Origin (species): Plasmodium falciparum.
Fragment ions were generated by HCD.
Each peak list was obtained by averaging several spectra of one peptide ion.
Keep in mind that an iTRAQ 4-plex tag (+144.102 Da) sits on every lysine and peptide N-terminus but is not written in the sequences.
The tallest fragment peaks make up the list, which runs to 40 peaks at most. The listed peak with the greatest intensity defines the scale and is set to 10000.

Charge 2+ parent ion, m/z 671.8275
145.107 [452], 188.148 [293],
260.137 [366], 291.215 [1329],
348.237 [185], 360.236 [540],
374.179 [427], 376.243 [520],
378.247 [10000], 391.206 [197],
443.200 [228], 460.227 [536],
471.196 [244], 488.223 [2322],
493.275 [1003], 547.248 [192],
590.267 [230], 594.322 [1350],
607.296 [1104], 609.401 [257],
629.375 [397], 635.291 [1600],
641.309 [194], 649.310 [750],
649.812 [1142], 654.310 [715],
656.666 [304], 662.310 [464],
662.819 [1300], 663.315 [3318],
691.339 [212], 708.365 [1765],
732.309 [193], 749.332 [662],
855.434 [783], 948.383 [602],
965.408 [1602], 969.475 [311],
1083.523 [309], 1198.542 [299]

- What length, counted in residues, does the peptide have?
  Number of residues: 9.

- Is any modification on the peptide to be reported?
  Negative.

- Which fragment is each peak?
  - 291.215: y1 +K
- 378.247: y2 +S
- 493.275: y3 +D
- 594.322: y4 +T
- 708.365: y5 +N
- 855.434: y6 +F
- 969.475: y7 +N
- 1083.523: y8 +N
- 260.137: b1 +D
- 374.179: b2 +N
- 488.223: b3 +N
- 635.291: b4 +F
- 749.332: b5 +N
- 965.408: b7 +TD
- 360.236: y2-H2O
- 691.339: y5-NH3
- 471.196: b3-NH3
- 732.309: b5-NH3
- 948.383: b7-NH3
- 460.227: a3
- 607.296: a4
- 662.819: parent-H2O^2+
- 663.315: parent-NH3^2+
- 145.107: intact tag

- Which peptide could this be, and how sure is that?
  DNNFNTDSK, probability 99%